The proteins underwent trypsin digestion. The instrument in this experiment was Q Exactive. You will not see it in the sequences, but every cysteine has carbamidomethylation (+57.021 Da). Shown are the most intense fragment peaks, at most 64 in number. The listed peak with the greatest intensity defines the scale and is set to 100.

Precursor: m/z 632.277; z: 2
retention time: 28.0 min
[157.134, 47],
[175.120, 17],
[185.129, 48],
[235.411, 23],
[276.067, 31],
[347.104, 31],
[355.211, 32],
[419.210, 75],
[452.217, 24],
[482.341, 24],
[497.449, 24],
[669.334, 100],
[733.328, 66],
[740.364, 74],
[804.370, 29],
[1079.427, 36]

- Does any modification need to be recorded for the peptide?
  Yes, the peptide has oxidation on M10.

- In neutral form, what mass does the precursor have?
  1262.539 Da, obtained as 2 × (m/z − 1.00728).

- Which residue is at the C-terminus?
  R (arginine).

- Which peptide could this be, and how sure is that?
  1. LADCAGQEPM(ox)R (99%)

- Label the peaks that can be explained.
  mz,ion
175.120,y1
419.210,y3
733.328,y6
804.370,y7
1079.427,y9
185.129,b2
355.211,y3-CH4SO
669.334,y6-CH4SO
157.134,a2
276.067,int DC
347.104,int ADC

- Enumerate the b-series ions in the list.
  b2.

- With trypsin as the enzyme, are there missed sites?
  No missed sites.